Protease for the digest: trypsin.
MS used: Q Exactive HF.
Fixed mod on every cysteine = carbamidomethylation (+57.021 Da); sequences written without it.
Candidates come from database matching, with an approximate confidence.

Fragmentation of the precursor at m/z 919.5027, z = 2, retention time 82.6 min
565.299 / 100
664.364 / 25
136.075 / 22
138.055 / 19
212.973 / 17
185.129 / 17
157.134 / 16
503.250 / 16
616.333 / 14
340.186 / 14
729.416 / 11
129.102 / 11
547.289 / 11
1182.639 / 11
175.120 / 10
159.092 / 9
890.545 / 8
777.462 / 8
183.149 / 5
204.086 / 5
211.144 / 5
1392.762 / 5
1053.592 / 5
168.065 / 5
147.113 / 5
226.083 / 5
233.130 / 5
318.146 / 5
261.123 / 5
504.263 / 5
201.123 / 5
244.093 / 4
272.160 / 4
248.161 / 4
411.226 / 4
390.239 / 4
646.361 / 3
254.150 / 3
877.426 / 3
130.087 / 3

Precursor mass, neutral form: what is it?
Neutral mass: 1836.991 Da; formula: (m/z − 1.00728) × 2.

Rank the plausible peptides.
  ALSSSPLEYIIVPGYTK [99%]

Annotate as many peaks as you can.
y1+ = 147.11, y2+ = 248.16, y3+ = 411.23, y5+ = 565.30, y6+ = 664.36, y7+ = 777.46, y8+ = 890.55, y9+ = 1053.59, y10+ = 1182.64, y12+ = 1392.76, b2+ = 185.13, b3+ = 272.16, y1-H2O+ = 129.10, y1-NH3+ = 130.09, y5-H2O+ = 547.29, y6-H2O+ = 646.36, b3-H2O+ = 254.15, a2+ = 157.13, int(PL-CO) = 183.15, int(LS) = 201.12, int(PL) = 211.14, int(PGY) = 318.15, int(PLE) = 340.19, int(YII) = 390.24, int(PLEY) = 503.25, int(PLEYI) = 616.33, int(PLEYII) = 729.42, imm(Y) = 136.08

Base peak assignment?
m/z 565.299 is y5+: the last 5 residues (PGYTK), charge 1+.